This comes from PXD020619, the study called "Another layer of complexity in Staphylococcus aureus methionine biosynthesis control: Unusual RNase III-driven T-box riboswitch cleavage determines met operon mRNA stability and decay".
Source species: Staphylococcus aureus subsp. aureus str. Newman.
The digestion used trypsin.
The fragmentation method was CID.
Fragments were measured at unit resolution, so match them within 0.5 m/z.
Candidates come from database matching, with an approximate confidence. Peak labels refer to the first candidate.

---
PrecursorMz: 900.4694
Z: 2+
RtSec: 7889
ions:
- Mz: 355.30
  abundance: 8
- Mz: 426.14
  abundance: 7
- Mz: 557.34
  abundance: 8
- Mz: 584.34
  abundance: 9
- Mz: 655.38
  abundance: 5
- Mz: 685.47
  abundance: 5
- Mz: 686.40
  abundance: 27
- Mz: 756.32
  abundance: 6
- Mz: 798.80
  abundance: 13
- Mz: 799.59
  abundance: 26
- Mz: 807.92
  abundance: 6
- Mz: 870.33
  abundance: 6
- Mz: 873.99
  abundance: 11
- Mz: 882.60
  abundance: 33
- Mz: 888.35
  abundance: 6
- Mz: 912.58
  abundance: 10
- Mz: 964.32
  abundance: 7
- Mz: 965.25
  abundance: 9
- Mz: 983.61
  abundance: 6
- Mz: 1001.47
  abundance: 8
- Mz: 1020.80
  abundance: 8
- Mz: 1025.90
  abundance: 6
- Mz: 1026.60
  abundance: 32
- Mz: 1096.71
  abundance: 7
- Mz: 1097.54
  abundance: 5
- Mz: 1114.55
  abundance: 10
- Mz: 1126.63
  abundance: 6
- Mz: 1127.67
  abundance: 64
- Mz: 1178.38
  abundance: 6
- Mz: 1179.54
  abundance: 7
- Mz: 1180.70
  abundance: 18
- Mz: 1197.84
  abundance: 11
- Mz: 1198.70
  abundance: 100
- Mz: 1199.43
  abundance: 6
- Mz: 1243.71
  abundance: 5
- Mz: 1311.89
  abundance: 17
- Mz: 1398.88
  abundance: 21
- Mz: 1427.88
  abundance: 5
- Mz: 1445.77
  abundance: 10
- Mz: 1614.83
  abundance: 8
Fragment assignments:
1198.70,y11
1127.67,y10
1026.60,y9
686.40,y6
799.59,y7
1398.88,y13
1180.70,y11-H2O
1311.89,y12
1114.55,b11
912.58,y8
1445.77,b14
584.34,b6-H2O
355.30,y3
557.34,y5
1001.47,b10
1614.83,y15
1096.71,b11-H2O
807.92,y15++
870.33,b9-H2O
983.61,b10-H2O
888.35,b9
756.32,b8-H2O
655.38,b7-H2O
1243.71,b12
Best candidate: GQSESIATNLIEMASLK(+8), firm, 99%
Formula: C69[13C]6H130N18[15N]2O28S; Matched intensity: 75%; Bonds covered: 11 of 16; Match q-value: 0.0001; Protein: Acetyl-coenzyme A carboxylase carboxyl transferase subunit alpha (accA, A6QHN4); Protein positions: 169-185; Species: Staphylococcus aureus; Observed mass: 1798.924 Da